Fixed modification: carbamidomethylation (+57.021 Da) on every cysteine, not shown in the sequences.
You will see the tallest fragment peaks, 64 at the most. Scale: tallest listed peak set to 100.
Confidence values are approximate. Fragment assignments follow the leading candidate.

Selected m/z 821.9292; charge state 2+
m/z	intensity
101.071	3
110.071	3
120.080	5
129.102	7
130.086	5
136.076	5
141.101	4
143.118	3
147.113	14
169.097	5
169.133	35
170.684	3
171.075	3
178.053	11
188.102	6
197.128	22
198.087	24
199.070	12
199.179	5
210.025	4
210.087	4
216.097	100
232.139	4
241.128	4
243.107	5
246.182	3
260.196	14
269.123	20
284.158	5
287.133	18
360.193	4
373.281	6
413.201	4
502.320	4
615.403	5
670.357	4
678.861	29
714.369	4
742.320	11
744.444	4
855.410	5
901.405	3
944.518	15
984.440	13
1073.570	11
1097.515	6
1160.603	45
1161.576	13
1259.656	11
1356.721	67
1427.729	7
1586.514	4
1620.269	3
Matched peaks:
m/z 147.113: y1
m/z 260.196: y2
m/z 373.281: y3
m/z 502.320: y4
m/z 615.403: y5
m/z 744.444: y6
m/z 944.518: y8
m/z 1073.570: y9
m/z 1160.603: y10
m/z 1259.656: y11
m/z 1356.721: y12
m/z 678.861: y12 2+
m/z 714.369: y13 2+
m/z 216.097: b2
m/z 287.133: b3
m/z 129.102: y1-H2O
m/z 130.086: y1-NH3
m/z 670.357: y12-NH3 2+
m/z 198.087: b2-H2O
m/z 199.070: b2-NH3
m/z 269.123: b3-H2O
m/z 188.102: a2
m/z 141.101: int. AP-CO
m/z 169.097: int. AP
m/z 169.133: int. PV-CO
m/z 197.128: int. PV
m/z 284.158: int. PVS
m/z 413.201: int. PVSE
ID: NTAPVSEAEEIEILK
Posterior probability: 99%
PTMs: none | Molecular formula: C71H119N17O27 | Calculated mass: 1641.8461 Da | Precursor mass error: -1.4 ppm | Cleavages seen: 12 of 14 | Species: Dictyostelium discoideum | Neutral mass: 1641.844 Da

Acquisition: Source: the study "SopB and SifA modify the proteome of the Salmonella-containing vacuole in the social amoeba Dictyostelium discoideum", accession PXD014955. The study covers Dictyostelium discoideum and Salmonella enterica subsp. enterica serovar Typhimurium str. 14028S. The sample: fraction: gel slice 1. The sample was digested using trypsin. Instrument and fragmentation method: Q Exactive, HCD.